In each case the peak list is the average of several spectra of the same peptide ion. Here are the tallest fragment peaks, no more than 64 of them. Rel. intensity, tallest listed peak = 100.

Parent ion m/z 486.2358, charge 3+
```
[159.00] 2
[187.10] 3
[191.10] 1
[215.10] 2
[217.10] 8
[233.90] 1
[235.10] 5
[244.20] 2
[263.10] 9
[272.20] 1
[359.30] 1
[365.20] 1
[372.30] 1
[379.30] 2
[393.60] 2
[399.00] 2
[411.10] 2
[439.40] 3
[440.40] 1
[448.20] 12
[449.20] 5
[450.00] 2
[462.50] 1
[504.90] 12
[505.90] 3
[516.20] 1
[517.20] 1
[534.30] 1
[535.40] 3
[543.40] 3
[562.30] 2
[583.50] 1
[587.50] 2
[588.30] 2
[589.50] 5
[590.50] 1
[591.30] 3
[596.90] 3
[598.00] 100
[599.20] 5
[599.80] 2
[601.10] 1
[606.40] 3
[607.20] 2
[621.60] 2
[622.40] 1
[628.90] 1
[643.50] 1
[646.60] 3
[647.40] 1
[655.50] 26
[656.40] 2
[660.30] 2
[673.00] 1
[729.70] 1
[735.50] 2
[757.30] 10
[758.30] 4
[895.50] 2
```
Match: FDWLC(+57.02)EAYKPK (99%)
Theoretical neutral mass: 1455.6857 Da
Matched intensity: 63%
Bond coverage: 8 of 10
Taxon: Schizosaccharomyces pombe
Order not shown by the fragments: K9-K11
Peak annotations: {"a_2": 235.10, "b_2": 263.10, "y_7-18^2": 439.40, "y_7^2": 448.20, "y_8^2": 504.90, "y_4": 535.40, "b_8^2": 543.40, "y_9^2": 598.00, "y_5": 606.40, "y_10^2": 655.50, "y_6": 735.50, "y_7": 895.50}

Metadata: The sample originates from Schizosaccharomyces pombe. The fragmentation method was CID. MS2 resolution: low (0.5 m/z tolerance).